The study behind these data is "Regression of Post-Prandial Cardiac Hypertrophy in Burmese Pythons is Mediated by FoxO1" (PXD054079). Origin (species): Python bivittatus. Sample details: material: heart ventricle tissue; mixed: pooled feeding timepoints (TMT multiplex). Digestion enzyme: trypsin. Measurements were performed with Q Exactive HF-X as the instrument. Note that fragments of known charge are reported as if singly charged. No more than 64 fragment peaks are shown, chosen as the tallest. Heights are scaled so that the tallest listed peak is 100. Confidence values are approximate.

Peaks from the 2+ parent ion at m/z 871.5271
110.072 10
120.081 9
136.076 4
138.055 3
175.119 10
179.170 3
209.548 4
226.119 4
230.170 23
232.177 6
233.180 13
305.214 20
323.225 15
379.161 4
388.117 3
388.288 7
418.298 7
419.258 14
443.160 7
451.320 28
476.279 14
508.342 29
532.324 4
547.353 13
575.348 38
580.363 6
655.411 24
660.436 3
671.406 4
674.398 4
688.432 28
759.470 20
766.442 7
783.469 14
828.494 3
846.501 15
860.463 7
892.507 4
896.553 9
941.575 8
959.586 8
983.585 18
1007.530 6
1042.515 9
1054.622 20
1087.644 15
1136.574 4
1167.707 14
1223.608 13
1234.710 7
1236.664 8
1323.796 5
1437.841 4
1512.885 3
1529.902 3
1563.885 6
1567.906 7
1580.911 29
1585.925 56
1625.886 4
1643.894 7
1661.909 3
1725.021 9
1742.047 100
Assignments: precursor 1742.047 | b3 575.348 | y2 508.342 | y1 451.320 | b4 688.432 | y3 655.411 | tag ion 305.214 | y7 1054.622 | b5 759.470 | y6 983.585 | b8 1087.644 | b6 846.501 | y4 783.469 | b2 476.279 | y8 1167.707 | b1 419.258 | a3 547.353 | F immonium 120.081 | y5 896.553 | b7 959.586 | b7-H2O 941.575 | b9 1234.710 | y4-NH3 766.442 | y10 1323.796 | b4-NH3 671.406 | b6-H2O 828.494 | a4 660.436
Leading candidate: (tmtpro)-NGVIASLQFGK(tmtpro) (99%)
Modifications: a TMTpro tag on the N-terminus and a TMTpro tag on K11; Formula: C67[13C]14H134N16[15N]4O21; Calculated monoisotopic mass: 1741.0384 Da; Intensity explained: 60%; Organism: Python bivittatus